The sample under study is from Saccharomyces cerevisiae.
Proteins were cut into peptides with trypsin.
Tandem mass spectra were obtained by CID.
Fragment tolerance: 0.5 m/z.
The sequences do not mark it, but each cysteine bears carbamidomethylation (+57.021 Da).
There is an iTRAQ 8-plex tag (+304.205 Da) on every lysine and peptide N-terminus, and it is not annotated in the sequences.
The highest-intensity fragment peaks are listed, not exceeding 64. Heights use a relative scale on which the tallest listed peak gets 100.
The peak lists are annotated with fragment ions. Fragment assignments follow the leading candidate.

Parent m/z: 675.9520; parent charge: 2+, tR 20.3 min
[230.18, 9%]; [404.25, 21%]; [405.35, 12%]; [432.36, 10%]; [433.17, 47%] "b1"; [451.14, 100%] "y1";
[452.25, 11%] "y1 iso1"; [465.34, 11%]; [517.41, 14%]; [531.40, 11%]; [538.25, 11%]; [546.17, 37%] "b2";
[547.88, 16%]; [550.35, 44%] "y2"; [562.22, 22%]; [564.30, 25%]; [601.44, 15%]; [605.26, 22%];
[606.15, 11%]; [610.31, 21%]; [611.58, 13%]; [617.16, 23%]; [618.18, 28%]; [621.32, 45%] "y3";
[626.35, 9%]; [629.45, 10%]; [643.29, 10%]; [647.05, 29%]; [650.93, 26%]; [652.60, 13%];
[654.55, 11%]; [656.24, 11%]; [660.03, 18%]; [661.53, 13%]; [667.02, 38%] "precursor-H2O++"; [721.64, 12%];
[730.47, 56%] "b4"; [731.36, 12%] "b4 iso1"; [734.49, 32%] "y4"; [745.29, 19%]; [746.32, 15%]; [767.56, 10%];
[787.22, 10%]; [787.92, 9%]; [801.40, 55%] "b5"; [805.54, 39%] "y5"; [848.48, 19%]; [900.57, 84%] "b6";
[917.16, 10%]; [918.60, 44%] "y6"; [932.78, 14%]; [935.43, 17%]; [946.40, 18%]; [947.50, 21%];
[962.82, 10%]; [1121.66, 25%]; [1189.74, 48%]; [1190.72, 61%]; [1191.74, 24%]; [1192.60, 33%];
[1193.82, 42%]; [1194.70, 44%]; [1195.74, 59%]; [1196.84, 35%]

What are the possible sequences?
1. QLALAVK, 0.99

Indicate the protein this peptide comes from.
Serine/threonine-protein kinase RCK2 (RCK2, P38623), residues 296 to 302.

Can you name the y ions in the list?
y1, y2, y3, y4, y5 and y6.